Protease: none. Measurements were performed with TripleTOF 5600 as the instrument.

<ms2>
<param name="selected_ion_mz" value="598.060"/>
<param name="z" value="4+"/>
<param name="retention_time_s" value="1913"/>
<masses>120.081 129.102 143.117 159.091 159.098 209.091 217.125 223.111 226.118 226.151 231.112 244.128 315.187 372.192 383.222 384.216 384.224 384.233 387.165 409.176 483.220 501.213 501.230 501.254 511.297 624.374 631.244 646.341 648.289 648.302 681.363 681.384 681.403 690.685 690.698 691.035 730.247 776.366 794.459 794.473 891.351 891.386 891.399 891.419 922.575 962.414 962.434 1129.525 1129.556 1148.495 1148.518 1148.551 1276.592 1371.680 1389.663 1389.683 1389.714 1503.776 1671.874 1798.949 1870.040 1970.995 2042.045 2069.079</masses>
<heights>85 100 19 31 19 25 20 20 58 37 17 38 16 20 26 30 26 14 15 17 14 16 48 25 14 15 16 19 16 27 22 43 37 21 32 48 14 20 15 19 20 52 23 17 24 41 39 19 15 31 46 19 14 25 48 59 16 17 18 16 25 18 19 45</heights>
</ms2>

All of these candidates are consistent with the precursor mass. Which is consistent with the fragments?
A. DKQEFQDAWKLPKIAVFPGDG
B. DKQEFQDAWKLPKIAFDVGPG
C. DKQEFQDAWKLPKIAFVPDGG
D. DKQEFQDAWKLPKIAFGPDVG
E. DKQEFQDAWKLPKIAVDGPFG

Pick E, DKQEFQDAWKLPKIAVDGPFG.

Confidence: almost certain, 99%
Peak assignments: [(223.111, "y2"), (244.128, "b2"), (372.192, "b3"), (501.230, "b4"), (648.302, "b5"), (776.366, "b6"), (891.386, "b7"), (962.414, "b8"), (1148.495, "b9"), (1276.592, "b10"), (1389.683, "b11"), (1798.949, "b15"), (690.698, "b18 3+"), (226.118, "b2-H2O"), (483.220, "b4-H2O"), (1371.680, "b11-H2O"), (501.213, "int. QDAW"), (501.254, "int. DAWK"), (624.374, "int. PKIAVD"), (120.081, "immonium F"), (159.091, "immonium W"), (691.035, "b18 3+ iso1")]